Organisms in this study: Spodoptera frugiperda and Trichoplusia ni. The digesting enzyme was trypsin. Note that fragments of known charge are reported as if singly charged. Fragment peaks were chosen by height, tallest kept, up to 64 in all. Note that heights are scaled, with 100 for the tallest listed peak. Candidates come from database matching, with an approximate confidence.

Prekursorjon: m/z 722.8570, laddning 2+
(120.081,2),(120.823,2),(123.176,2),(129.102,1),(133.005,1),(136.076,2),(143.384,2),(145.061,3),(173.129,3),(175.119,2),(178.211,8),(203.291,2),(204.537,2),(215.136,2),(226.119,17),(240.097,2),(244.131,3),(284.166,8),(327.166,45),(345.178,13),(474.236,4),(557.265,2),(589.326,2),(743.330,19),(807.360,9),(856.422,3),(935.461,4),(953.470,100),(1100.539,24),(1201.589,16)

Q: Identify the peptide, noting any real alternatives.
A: [Carbamyl]-TVTFPLGEGSEHK
Est. probability: 0.90

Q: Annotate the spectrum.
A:
y5+: 557.265
y7+: 743.330
y8+: 856.422
y9+: 953.470
y10+: 1100.539
y11+: 1201.589
b1+: 145.061
b2+: 244.131
b3+: 345.178
y1-H2O+: 129.102
y9-H2O+: 935.461
b2-H2O+: 226.119
b3-H2O+: 327.166
b4-H2O+: 474.236
Imm-F: 120.081

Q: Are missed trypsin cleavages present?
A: Missed cleavages: none.